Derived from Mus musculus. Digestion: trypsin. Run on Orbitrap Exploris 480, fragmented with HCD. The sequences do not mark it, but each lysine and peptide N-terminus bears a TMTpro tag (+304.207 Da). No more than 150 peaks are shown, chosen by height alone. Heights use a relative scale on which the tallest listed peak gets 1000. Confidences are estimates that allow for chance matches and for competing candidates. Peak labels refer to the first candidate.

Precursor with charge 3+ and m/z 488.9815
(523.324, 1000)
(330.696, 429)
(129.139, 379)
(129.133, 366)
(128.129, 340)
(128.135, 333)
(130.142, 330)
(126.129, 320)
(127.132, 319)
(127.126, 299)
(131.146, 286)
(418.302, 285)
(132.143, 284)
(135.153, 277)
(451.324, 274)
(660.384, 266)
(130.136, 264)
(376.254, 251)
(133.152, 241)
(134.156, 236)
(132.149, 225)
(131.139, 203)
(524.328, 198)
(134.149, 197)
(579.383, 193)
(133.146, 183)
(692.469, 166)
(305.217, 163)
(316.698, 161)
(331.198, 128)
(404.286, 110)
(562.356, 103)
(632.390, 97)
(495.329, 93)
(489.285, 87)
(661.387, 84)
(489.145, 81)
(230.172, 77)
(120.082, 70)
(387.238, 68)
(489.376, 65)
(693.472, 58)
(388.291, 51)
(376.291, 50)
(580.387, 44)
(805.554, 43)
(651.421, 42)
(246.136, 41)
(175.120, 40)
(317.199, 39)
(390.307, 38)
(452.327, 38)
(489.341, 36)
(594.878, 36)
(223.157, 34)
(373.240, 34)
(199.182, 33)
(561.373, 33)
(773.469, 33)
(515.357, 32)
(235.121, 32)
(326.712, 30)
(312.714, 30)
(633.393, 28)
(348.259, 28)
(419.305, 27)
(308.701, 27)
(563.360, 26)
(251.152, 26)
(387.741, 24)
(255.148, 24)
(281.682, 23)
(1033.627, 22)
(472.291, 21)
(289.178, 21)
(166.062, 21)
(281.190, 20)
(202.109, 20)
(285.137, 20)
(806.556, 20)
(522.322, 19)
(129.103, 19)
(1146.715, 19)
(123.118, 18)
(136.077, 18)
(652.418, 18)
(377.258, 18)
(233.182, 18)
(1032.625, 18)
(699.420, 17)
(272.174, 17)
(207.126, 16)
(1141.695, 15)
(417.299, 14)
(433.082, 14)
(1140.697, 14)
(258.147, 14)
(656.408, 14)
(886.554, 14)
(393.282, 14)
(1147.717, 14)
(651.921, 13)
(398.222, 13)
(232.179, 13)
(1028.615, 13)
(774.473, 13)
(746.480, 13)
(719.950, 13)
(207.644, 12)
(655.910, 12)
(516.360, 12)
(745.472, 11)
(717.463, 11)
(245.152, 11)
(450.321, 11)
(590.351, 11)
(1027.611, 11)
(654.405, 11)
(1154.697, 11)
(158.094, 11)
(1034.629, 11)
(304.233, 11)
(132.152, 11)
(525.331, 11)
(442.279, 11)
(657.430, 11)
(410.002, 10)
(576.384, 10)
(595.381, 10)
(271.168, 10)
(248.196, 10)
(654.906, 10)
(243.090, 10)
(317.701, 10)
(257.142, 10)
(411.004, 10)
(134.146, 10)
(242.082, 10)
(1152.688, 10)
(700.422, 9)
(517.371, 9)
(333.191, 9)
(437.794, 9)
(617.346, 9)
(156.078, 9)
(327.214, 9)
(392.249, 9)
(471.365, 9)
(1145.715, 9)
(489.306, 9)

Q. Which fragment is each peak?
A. 120.082: imm F, 126.129: tag reporter, 127.126: tag reporter, 127.132: tag reporter, 128.129: tag reporter, 128.135: tag reporter, 129.133: tag reporter, 129.139: tag reporter, 130.136: tag reporter, 130.142: tag reporter, 131.139: tag reporter, 131.146: tag reporter, 132.143: tag reporter, 132.149: tag reporter, 132.152: tag reporter, 133.146: tag reporter, 133.152: tag reporter, 134.146: tag reporter, 134.149: tag reporter, 134.156: tag reporter, 135.153: tag reporter, 223.157: int(HL-CO), 251.152: int(HL), 257.142: int(FH-CO), 281.682: y2-NH3^2+, 285.137: int(FH), 305.217: tag ion, 330.696: b3^2+, 331.198: b3^2+ 13C, 348.259: a1, 376.254: b1, 377.258: b1 13C, 387.238: b4^2+, 387.741: b4^2+ 13C, 398.222: int(FHL), 451.324: y1, 452.327: y1 13C, 495.329: a2, 523.324: b2, 524.328: b2 13C, 525.331: b2 13C2, 561.373: y2-H2O, 562.356: y2-NH3, 563.360: y2-NH3 13C, 579.383: y2, 580.387: y2 13C, 632.390: a3, 633.393: a3 13C, 660.384: b3, 661.387: b3 13C, 692.469: y3, 693.472: y3 13C, 745.472: a4, 773.469: b4, 774.473: b4 13C, 805.554: y4, 806.556: y4 13C, 886.554: b5

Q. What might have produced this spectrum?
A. AFHLLQK 99%

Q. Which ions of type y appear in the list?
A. y1, y2, y3 and y4.

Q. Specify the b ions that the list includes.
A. b1, b2, b3, b4 and b5.